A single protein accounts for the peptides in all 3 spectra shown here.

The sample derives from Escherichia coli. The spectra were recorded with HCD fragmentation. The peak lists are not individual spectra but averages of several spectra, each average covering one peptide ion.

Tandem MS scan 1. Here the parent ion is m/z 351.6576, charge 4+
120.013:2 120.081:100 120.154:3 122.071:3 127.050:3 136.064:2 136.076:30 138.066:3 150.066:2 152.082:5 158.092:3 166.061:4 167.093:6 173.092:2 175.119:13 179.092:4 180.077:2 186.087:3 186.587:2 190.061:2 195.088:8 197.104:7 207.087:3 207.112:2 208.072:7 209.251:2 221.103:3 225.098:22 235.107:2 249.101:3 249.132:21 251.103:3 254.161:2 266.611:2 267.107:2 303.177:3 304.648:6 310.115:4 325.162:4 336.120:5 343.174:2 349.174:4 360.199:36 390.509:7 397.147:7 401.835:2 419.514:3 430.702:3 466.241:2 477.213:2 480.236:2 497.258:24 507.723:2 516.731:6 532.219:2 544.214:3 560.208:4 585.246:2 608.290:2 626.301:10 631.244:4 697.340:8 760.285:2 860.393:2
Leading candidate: FSHGDYAEHGQR
Confidence: very strong
Assigned peaks: 120.081 = Imm-F; 136.076 = Imm-Y; 158.092 = y1-NH3; 167.093 = HG-CO internal; 175.119 = y1; 186.087 = GQ internal; 186.587 = b3^2; 195.088 = HG internal; 197.104 = SH-CO internal; 207.087 = SH-H2O internal; 207.112 = a2; 225.098 = SH internal; 235.107 = b2; 249.101 = EH-H2O internal; 249.132 = y4^2; 267.107 = EH internal; 303.177 = y2; 304.648 = y5-H2O^2; 310.115 = HGD internal; 336.120 = GDY internal; 343.174 = y3-NH3; 349.174 = y6^2; 360.199 = y3; 390.509 = y10^3; 397.147 = SHGD internal; 419.514 = y11^3; 430.702 = y7^2; 480.236 = y4-NH3; 497.258 = y4; 507.723 = y9-H2O^2; 516.731 = y9^2; 544.214 = b5; 608.290 = y5-H2O; 626.301 = y5; 697.340 = y6; 860.393 = y7

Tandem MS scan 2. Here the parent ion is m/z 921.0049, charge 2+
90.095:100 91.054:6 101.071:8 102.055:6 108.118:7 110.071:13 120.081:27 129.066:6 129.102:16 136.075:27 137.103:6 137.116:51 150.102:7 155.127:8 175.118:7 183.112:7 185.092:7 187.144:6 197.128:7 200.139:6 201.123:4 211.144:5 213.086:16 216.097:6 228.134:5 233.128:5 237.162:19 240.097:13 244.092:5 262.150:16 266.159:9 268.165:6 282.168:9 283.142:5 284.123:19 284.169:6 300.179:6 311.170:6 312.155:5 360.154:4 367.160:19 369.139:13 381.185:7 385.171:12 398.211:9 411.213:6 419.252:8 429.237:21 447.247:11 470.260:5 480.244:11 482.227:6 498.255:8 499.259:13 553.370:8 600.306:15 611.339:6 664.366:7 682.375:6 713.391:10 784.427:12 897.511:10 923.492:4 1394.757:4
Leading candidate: K[Label:13C(6)15N(2)]YFPDATILALTTNEK[Label:13C(6)15N(2)]
Confidence: very strong
Assigned peaks: 102.055 = Imm-E; 120.081 = Imm-F; 136.075 = Imm-Y; 137.116 = y1-H2O; 155.127 = y1; 266.159 = y2-H2O; 282.168 = b2-H2O; 284.123 = PDA internal; 284.169 = y2; 300.179 = b2; 360.154 = FPD internal; 381.185 = y3-NH3; 385.171 = PDAT internal; 398.211 = y3; 419.252 = a3; 429.237 = b3-H2O; 447.247 = b3; 498.255 = PDATI internal; 499.259 = y4; 600.306 = y5; 611.339 = PDATIL internal; 713.391 = y6; 784.427 = y7; 897.511 = y8; 1394.757 = y13

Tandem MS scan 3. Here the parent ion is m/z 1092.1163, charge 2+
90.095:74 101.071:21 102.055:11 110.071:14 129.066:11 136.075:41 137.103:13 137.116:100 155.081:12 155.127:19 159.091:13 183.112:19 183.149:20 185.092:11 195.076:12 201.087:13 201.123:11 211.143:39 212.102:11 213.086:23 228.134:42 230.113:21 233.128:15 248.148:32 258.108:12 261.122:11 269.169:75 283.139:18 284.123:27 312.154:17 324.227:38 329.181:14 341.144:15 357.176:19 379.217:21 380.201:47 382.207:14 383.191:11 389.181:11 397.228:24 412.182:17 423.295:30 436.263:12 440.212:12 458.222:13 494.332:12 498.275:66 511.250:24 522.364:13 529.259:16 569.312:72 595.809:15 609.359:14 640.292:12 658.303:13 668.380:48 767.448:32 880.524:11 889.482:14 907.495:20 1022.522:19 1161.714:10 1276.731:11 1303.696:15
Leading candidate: GAVETAEK[Label:13C(6)15N(2)]LDAPLIVVATQGGK[Label:13C(6)15N(2)]
Confidence: very strong
Assigned peaks: 101.071 = a2; 102.055 = Imm-E; 129.066 = b2; 137.116 = y1-H2O; 155.127 = y1; 183.149 = PL-CO internal; 201.087 = AE internal; 211.143 = PL internal; 212.102 = TQ-H2O internal; 228.134 = b3; 230.113 = TQ internal; 269.169 = y3; 284.123 = DAP internal; 324.227 = PLI internal; 329.181 = a4; 357.176 = b4; 379.217 = y4-H2O; 380.201 = y4-NH3; 397.228 = y4; 423.295 = PLIV internal; 436.263 = K[Label:13C(6)15N(2)]LDA internal; 440.212 = b5-H2O; 458.222 = b5; 498.275 = y5; 511.250 = b6-H2O; 522.364 = PLIVV internal; 529.259 = b6; 569.312 = y6; 595.809 = b12^2; 640.292 = b7-H2O; 658.303 = b7; 668.380 = y7; 767.448 = y8; 880.524 = y9; 889.482 = b9-H2O; 907.495 = b9; 1022.522 = b10; 1161.714 = y12; 1276.731 = y13; 1303.696 = b13

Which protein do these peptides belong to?
Pyruvate kinase I (pykF, P0AD61).

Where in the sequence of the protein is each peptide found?
FSHGDYAEHGQR (35-46), GAVETAEKLDAPLIVVATQGGK (361-382), KYFPDATILALTTNEK (389-404).

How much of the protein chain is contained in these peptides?
Sequence coverage: 50/470 residues, 11%.